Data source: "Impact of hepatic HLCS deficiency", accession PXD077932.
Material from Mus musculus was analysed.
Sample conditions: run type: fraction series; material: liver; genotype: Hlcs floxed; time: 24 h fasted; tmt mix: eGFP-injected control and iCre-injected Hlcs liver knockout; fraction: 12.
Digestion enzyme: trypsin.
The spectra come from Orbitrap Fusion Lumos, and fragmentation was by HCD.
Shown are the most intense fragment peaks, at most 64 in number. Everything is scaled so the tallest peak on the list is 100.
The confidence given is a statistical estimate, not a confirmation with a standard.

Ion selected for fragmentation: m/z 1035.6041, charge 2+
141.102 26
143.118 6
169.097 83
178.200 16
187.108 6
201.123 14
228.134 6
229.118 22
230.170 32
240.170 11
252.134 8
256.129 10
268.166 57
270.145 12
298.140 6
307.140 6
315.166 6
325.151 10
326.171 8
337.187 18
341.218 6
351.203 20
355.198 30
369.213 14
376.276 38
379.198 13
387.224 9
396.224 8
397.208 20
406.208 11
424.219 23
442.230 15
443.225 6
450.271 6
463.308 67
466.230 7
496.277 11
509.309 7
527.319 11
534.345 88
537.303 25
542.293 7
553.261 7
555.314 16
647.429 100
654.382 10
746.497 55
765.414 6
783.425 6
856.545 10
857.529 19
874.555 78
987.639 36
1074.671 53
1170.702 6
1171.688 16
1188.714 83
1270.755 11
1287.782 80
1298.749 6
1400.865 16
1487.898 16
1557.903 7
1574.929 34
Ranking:
- VEPAVSSIVNSIQVLASK[TMT6plex]: near certain, 99%
Formula: C89[13C]4H161N22[15N]O29
Neutral mass: 2069.194 Da
Residues whose order the peaks leave open: V1-E2
Fragment annotation: 376.276 = y1 | 463.308 = y2 | 534.345 = y3 | 647.429 = y4 | 746.497 = y5 | 874.555 = y6 | 987.639 = y7 | 1074.671 = y8 | 1188.714 = y9 | 1287.782 = y10 | 1400.865 = y11 | 1487.898 = y12 | 1574.929 = y13 | 229.118 = b2 | 326.171 = b3 | 397.208 = b4 | 496.277 = b5 | 783.425 = b8 | 856.545 = y6-H2O | 857.529 = y6-NH3 | 1170.702 = y9-H2O | 1171.688 = y9-NH3 | 1270.755 = y10-NH3 | 1557.903 = y13-NH3 | 379.198 = b4-H2O | 765.414 = b8-H2O | 201.123 = a2 | 369.213 = a4 | 141.102 = int PA-CO | 169.097 = int PA | 187.108 = int VS | 228.134 = int QV | 268.166 = int PAV | 298.140 = int EPA | 315.166 = int NSI | 341.218 = int IQV | 355.198 = int PAVS | 387.224 = int VSSI | 442.230 = int PAVSS | 443.225 = int NSIQ | 555.314 = int PAVSSI | 230.170 = cleaved tag